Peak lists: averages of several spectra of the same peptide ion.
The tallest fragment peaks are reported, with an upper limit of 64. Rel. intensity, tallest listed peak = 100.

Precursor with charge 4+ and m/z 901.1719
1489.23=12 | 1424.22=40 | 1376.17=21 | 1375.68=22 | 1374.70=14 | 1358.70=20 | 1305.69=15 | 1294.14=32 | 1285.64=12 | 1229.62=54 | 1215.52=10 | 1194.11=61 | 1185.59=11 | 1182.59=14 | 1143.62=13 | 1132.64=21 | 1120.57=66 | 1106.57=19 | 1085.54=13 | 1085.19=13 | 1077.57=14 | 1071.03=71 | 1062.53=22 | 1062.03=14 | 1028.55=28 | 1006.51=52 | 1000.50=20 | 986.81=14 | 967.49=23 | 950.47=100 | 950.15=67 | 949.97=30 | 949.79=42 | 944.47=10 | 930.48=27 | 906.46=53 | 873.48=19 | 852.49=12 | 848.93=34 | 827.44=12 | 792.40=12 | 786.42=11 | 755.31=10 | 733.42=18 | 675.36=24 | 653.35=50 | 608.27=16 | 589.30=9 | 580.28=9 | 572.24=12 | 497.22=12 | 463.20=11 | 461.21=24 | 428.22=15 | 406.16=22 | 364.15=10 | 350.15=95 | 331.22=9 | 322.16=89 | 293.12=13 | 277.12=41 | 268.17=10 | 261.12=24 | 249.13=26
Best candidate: YWFEEPYEAFVELSDLYDKHIHDQSERR
How sure: 0.99
Formula: C165H229N41O51; Theoretical neutral mass: 3600.6586 Da; Matched intensity: 65%; Protein match: Spermidine N(1)-acetyltransferase (speG, P0A951); Position in protein: 32-59; Protein's organism: Escherichia coli; Stretches of unproven order: Y1-W2, Y17-D18, H20-D23, Q24-E26
What each peak is: 350.15 [b2], 322.16 [a2], 1071.03 [y17^2+], 1120.57 [y18^2+], 1194.11 [y19^2+], 1229.62 [y20^2+], 906.46 [y14^2+], 1006.51 [y16^2+], 653.35 [y10^2+], 277.12 [internal FE], 1424.22 [y23^2+], 848.93 [y13^2+], 1294.14 [y21^2+], 949.97 [y15^2+], 249.13 [internal FE-28], 461.21 [internal PYEA], 675.36 [y5], 261.12 [internal PY], 1062.53 [y17-17^2+], 1375.68 [y22^2+], 406.16 [internal FEE], 1376.17 [y22^2+ isotope], 608.27 [internal PYEAF], 1305.69 [y10], 1062.03 [y17-18^2+], 293.12 [internal YE], 792.40 [y12^2+], 497.22 [b3], 1285.64 [y21-17^2+], 463.20 [internal WFE], 1185.59 [y19-17^2+], 364.15 [internal YEA], 755.31 [b5], 1215.52 [b9], 589.30 [y9^2+], 331.22 [y2]

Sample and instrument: The sample was taken from Escherichia coli. The experiment used HCD for fragmentation.